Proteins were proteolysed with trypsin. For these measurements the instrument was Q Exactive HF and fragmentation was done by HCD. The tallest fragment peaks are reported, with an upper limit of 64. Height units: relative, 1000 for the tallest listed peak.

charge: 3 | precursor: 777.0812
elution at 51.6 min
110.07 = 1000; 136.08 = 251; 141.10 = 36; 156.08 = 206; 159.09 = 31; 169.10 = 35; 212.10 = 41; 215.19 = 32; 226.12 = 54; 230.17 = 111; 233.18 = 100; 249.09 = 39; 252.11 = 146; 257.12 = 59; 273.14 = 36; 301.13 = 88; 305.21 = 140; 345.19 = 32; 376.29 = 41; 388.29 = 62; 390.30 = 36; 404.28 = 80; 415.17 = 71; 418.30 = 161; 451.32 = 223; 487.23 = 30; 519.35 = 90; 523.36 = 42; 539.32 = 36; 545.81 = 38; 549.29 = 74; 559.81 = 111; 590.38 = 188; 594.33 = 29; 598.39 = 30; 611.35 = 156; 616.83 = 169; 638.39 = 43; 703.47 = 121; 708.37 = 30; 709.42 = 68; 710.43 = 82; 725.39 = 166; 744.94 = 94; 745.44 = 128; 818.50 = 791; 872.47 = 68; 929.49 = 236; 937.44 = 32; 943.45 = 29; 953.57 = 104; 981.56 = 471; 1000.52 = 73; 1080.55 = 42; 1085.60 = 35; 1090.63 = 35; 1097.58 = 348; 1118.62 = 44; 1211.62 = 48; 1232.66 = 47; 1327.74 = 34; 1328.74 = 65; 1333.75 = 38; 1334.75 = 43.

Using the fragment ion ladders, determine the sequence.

At charge 3+, a precursor m/z of 777.0812 gives a neutral mass of 2328.222 Da.

y fragments, read from the C-terminus, starting with one water and one proton (19.018):
y1 451.32: +432.30 = K(+304.21)
y2 611.35: +160.03 = C(+57.02)
y3 725.39: +114.04 = N
y4 872.47: +147.08 = F
y5 929.49: +57.02 = G
y6 1000.52: +71.03 = A
y7 1097.58: +97.06 = P
y8 1211.62: +114.04 = N
From the last y ion to the intact peptide (MH+): 1117.61 = an open gap

Start at 1.007 (a proton) and follow the b series from the N-terminus:
b1 418.30: +417.29 = L/I with the terminal +304.21
b2 519.35: +101.05 = T
b3 590.38: +71.03 = A
b4 703.47: +113.09 = L/I
b5 818.50: +115.03 = D
b6 981.56: +163.06 = Y
b7 1118.62: +137.06 = H
b8 1232.66: +114.04 = N

The peptide that matches is [TMTpro]-LTALDYHNPAGFNC[Carbamidomethyl]K[TMTpro], with a calculated mass of 2328.218 Da. Note that the steps do not separate L from I.

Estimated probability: 99%
Annotated peaks:
immonium H	110.07
immonium Y	136.08
int. PA-CO	141.10
int. PA	169.10
int. NP	212.10
int. PAG	226.12
int. HN	252.11
int. YH-CO	273.14
int. YH	301.13
tag ion	305.21
a1	390.30
int. YHN	415.17
b1	418.30
y1	451.32
int. PAGFN	487.23
b2	519.35
y7^2	549.29
b7^2	559.81
b3	590.38
y2-NH3	594.33
y2	611.35
b8^2	616.83
b4	703.47
y3-NH3	708.37
y3	725.39
b5	818.50
y4	872.47
y5	929.49
a6	953.57
b6	981.56
y6	1000.52
y7-NH3	1080.55
a7	1090.63
y7	1097.58
b7	1118.62
y8	1211.62
b8	1232.66